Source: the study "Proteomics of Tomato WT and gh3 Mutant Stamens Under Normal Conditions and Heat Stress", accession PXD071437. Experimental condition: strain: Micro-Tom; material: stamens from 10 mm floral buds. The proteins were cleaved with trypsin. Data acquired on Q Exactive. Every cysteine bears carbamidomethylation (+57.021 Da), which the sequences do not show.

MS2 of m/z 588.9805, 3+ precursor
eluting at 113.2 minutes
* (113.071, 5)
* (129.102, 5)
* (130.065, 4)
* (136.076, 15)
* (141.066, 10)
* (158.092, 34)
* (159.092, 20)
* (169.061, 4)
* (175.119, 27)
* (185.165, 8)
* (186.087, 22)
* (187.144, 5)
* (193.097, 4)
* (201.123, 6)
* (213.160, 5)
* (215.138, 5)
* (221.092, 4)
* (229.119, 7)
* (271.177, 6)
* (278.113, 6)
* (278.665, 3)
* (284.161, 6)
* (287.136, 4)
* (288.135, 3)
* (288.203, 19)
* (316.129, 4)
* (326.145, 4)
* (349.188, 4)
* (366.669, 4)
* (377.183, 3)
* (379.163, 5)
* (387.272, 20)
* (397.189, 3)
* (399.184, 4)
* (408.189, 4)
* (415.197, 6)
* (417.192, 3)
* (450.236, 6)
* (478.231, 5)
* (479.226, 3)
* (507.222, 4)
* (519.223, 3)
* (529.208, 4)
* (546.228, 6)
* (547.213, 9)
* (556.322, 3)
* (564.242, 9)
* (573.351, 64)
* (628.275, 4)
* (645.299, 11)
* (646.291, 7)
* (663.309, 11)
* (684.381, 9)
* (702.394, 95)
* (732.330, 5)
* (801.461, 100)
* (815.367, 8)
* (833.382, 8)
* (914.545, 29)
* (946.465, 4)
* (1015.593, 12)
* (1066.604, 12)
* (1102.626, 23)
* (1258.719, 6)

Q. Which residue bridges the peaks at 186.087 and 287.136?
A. Between the peaks lies a gap of 101.049, matching threonine (T), for which the residue mass is 101.048.

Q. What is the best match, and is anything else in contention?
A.
- NATGYGVSTLVEWVLR | 99%

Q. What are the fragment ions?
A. 136.076 Imm-Y, 158.092 a2, 159.092 Imm-W, 169.061 b2-NH3, 175.119 y1, 185.165 internal LV-CO, 186.087 b2, 187.144 internal TL-CO, 193.097 internal GY-CO, 201.123 internal VE-CO, 213.160 internal LV, 215.138 internal TL, 221.092 internal GY, 229.119 internal VE, 271.177 y2-NH3, 278.113 internal GYG, 278.665 y4-NH3^2, 287.136 b3, 288.135 internal EW-CO, 288.203 y2, 316.129 internal EW, 326.145 b4-H2O, 377.183 internal GYGV, 379.163 internal TGYG, 387.272 y3, 397.189 internal VEW-H2O, 415.197 internal VEW, 479.226 a5, 507.222 b5, 546.228 b6-H2O, 547.213 b6-NH3, 556.322 y4-NH3, 564.242 b6, 573.351 y4, 645.299 b7-H2O, 663.309 b7, 684.381 y5-H2O, 702.394 y5, 732.330 b8-H2O, 801.461 y6, 833.382 b9-H2O, 914.545 y7, 946.465 b10-H2O, 1015.593 y8, 1102.626 y9, 1258.719 y11